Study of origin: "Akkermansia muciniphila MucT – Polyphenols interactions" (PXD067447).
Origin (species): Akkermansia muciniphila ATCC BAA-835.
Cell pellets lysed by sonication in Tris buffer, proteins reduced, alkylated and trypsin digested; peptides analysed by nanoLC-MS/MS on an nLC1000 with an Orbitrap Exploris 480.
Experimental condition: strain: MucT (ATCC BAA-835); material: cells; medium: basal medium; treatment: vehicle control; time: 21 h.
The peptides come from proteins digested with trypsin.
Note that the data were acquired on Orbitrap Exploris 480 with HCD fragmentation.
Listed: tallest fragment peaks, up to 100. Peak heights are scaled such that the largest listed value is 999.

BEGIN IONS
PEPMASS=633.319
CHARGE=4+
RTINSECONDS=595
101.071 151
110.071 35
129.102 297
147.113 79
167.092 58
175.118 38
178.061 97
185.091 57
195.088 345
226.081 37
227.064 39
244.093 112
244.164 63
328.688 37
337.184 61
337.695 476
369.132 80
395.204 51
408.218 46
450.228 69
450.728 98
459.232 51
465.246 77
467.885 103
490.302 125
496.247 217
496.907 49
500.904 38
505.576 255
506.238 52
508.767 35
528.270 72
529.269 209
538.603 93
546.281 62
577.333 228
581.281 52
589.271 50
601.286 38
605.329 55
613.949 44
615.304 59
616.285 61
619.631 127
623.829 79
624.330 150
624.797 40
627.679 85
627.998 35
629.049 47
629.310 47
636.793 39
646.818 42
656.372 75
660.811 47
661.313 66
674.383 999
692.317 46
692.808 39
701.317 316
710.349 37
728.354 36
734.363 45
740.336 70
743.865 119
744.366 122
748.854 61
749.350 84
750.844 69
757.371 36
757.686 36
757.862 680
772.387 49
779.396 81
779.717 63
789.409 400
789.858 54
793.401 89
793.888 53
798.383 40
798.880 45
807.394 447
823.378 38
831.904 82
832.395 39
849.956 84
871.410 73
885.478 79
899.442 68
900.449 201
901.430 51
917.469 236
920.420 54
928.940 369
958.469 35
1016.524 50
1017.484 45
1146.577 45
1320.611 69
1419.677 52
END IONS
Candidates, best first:
1. GHC(+71.04)SYNRKPSAELVQDPSGGTKK (90%)
Modified residues: propionamide on C3
Molecular formula: C106H172N34O36S
Calculated mass: 2529.2394 Da
Explained intensity: 69%
Backbone bonds with an ion: 13 of 22
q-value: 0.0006
Organism: Akkermansia muciniphila
Observed mass: 2529.247 Da
Residues whose order the peaks leave open: G1-H2, S4-K8, P9-S10, G19-K22
Peak annotations:
147.113 → y1
490.302 → y5
577.333 → y6
674.383 → y7
337.695 → y7++
789.409 → y8
395.204 → y8++
917.469 → y9
459.232 → y9++
1016.524 → y10
508.767 → y10++
779.396 → y21+++
195.088 → b2
369.132 → b3
1017.484 → b8
601.286 → b10++
636.793 → b11++
701.317 → b12++
467.885 → b12+++
757.862 → b13++
505.576 → b13+++
807.394 → b14++
538.603 → b14+++
871.410 → b15++
581.281 → b15+++
928.940 → b16++
619.631 → b16+++
129.102 → y1-H2O
656.372 → y7-H2O
328.688 → y7-H2O++
772.387 → y8-NH3
899.442 → y9-H2O
900.449 → y9-NH3
450.228 → y9-H2O++
450.728 → y9-NH3++
692.317 → b12-H2O++
692.808 → b12-NH3++
748.854 → b13-H2O++
749.350 → b13-NH3++
798.383 → b14-H2O++
798.880 → b14-NH3++
920.420 → b16-NH3++
167.092 → a2
629.049 → p-NH3++++
185.091 → PS internal
244.093 → QD internal
101.071 → imm(Q)
110.071 → imm(H)